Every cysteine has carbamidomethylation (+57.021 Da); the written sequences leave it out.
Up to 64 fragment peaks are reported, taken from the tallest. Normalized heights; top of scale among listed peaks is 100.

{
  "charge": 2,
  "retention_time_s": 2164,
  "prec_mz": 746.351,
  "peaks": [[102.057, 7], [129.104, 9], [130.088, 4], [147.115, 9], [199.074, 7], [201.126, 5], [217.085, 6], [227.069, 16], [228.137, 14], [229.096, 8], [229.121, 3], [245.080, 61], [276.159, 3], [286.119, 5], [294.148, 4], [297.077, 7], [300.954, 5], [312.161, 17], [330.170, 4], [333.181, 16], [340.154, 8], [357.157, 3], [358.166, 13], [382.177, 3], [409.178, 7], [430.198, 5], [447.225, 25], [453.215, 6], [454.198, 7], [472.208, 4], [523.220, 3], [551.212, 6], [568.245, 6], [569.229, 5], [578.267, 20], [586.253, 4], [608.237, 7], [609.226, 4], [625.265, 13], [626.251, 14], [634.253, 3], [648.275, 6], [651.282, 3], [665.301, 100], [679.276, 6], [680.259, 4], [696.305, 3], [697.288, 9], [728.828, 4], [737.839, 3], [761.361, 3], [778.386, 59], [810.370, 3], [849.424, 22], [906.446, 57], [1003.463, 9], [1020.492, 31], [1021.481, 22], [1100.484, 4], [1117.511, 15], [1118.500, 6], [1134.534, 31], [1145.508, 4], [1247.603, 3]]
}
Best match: EDINNGAISMNGEK
Match probability: 99%
PTMs: none; Formula: C59H98N18O25S; Monoisotopic mass: 1490.6671 Da; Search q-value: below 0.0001; Protein: Tyrosine--tRNA ligase (tyrS, A0A2R8A3N8); Precursor neutral mass: 1490.687 Da
Annotated peaks: 102.057 [a1] | 129.104 [y1-H2O] | 130.088 [y1-NH3] | 147.115 [y1] | 201.126 [int IS] | 217.085 [a2] | 227.069 [b2-H2O] | 228.137 [int IN] | 229.096 [int NN] | 229.121 [int DI] | 245.080 [b2] | 276.159 [y2] | 286.119 [int NNG] | 330.170 [a3] | 333.181 [y3] | 340.154 [b3-H2O] | 357.157 [int NNGA] | 358.166 [b3] | 430.198 [y4-NH3] | 447.225 [y4] | 454.198 [b4-H2O] | 472.208 [b4] | 568.245 [b5-H2O] | 569.229 [b5-NH3] | 578.267 [y5] | 586.253 [b5] | 625.265 [b6-H2O] | 626.251 [b6-NH3] | 648.275 [y6-NH3] | 665.301 [y6] | 696.305 [b7-H2O] | 697.288 [b7-NH3] | 737.839 [precursor-NH3++] | 761.361 [y7-NH3] | 778.386 [y7] | 810.370 [b8-NH3] | 849.424 [y8] | 906.446 [y9] | 1003.463 [y10-NH3] | 1020.492 [y10] | 1117.511 [y11-NH3] | 1134.534 [y11]

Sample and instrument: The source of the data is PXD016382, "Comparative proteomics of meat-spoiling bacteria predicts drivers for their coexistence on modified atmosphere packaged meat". Recorded for this sample: material: bacterial cells; medium: meat simulation medium; time: exponential growth phase. Digested with trypsin. The instrument in this experiment was Q Exactive HF-X; ions were fragmented by HCD.